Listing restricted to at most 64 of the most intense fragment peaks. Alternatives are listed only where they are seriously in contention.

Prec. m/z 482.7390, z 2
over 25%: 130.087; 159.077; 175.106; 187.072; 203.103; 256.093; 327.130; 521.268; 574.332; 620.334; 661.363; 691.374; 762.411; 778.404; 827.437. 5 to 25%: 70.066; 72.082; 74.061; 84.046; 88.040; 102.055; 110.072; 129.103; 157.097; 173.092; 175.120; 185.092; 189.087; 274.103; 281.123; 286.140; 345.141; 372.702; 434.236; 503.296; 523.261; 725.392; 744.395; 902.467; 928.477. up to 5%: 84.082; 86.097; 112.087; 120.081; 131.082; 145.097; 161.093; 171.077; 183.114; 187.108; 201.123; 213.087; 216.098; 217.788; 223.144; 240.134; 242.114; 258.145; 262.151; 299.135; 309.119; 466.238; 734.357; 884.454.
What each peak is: y1 = 175.120; y2 = 262.151; y4 = 434.236; y5 = 521.268; y6 = 620.334; y7 = 691.374; y8 = 778.404; b2 = 187.072; b3 = 274.103; b4 = 345.141; b3-H2O = 256.093; b4-H2O = 327.130; a1 = 88.040; a2 = 159.077; internal AT-CO = 145.097; internal TS-CO = 161.093; internal TS-H2O = 171.077; internal AT = 173.092; internal VS = 187.108; internal TS = 189.087; internal SAV-H2O = 240.134; internal SAV = 258.145; imm. V = 72.082; imm. T = 74.061; imm. R-NH3 = 112.087
Best hit: DASAVSATSR
Reliability: very high
Also possible: none close
Modifications: none
Chemical formula: C37H65N13O17
Calculated monoisotopic mass: 963.4621 Da
Explained intensity: 52%
Residues the ladder does not order: D1-A2, A7-T8

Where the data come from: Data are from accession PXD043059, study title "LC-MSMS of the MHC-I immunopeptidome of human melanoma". The specimen is from Homo sapiens. Recorded for this sample: extract: MHC class I immunoprecipitated peptides. The peptides were measured without protease digestion. Instrument: orbitrap.